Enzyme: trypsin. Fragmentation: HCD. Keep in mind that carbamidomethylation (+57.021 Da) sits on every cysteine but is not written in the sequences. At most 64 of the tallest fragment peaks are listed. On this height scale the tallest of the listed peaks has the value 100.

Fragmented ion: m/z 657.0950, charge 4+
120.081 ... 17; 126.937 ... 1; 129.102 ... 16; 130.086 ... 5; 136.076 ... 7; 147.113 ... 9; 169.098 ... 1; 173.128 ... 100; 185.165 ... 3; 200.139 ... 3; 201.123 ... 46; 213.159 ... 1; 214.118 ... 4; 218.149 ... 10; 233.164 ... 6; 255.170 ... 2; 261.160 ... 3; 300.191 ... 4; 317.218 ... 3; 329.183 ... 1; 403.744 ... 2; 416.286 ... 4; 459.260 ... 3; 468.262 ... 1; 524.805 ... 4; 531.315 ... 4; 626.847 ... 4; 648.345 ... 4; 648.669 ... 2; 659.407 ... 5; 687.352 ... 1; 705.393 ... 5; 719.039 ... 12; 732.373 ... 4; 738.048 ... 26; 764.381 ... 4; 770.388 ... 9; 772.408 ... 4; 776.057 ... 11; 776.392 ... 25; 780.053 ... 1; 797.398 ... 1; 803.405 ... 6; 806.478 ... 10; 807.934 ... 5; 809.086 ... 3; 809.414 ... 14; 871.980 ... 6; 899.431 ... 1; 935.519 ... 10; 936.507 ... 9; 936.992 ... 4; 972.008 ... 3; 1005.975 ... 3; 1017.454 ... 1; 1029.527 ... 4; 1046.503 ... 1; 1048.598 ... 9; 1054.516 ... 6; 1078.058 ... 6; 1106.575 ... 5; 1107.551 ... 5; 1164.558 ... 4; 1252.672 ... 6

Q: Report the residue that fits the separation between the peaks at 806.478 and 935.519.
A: Gap 129.041: glutamate (E), residue mass 129.043.

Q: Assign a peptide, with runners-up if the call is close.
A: SLVNGPDAEKAYQGFLEFKDVVAK (confidence 0.99)

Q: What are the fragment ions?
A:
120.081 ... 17 [immonium F]; 126.937 ... 1 [unknown]; 129.102 ... 16 [y1-H2O]; 130.086 ... 5 [y1-NH3]; 136.076 ... 7 [immonium Y]; 147.113 ... 9 [y1]; 169.098 ... 1 [unknown]; 173.128 ... 100 [a2]; 185.165 ... 3 [internal LV-CO]; 200.139 ... 3 [y2-H2O]; 201.123 ... 46 [b2]; 213.159 ... 1 [internal LV]; 214.118 ... 4 [internal VN]; 218.149 ... 10 [y2]; 233.164 ... 6 [internal FL-CO]; 255.170 ... 2 [unknown]; 261.160 ... 3 [internal FL]; 300.191 ... 4 [b3]; 317.218 ... 3 [y3]; 329.183 ... 1 [internal AEK]; 403.744 ... 2 [y7++]; 416.286 ... 4 [y4]; 459.260 ... 3 [y8-H2O++]; 468.262 ... 1 [y8++]; 524.805 ... 4 [y9++]; 531.315 ... 4 [y5]; 626.847 ... 4 [y11++]; 648.345 ... 4 [y17+++]; 648.669 ... 2 [unknown]; 659.407 ... 5 [y6]; 687.352 ... 1 [unknown]; 705.393 ... 5 [unknown]; 719.039 ... 12 [y19+++]; 732.373 ... 4 [unknown]; 738.048 ... 26 [y20+++]; 764.381 ... 4 [unknown]; 770.388 ... 9 [b21+++]; 772.408 ... 4 [y13++]; 776.057 ... 11 [y21+++]; 776.392 ... 25 [y21+++ M+1]; 780.053 ... 1 [unknown]; 797.398 ... 1 [unknown]; 803.405 ... 6 [b22+++]; 806.478 ... 10 [y7]; 807.934 ... 5 [y14++]; 809.086 ... 3 [y22+++]; 809.414 ... 14 [unknown]; 871.980 ... 6 [y15++]; 899.431 ... 1 [unknown]; 935.519 ... 10 [y8]; 936.507 ... 9 [y16++]; 936.992 ... 4 [unknown]; 972.008 ... 3 [y17++]; 1005.975 ... 3 [unknown]; 1017.454 ... 1 [unknown]; 1029.527 ... 4 [y18++]; 1046.503 ... 1 [unknown]; 1048.598 ... 9 [y9]; 1054.516 ... 6 [unknown]; 1078.058 ... 6 [y19++]; 1106.575 ... 5 [y20++]; 1107.551 ... 5 [unknown]; 1164.558 ... 4 [unknown]; 1252.672 ... 6 [y11]

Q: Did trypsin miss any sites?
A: n = 2; after K10 and K19.

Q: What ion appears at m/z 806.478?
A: m/z 806.478 = y7; the last 7 residues (FKDVVAK), charge 1+.

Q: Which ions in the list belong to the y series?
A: y1, y2, y3, y4, y5, y6, y7, y8, y9, y11, y13, y14, y15, y16, y17, y18, y19, y20, y21 and y22.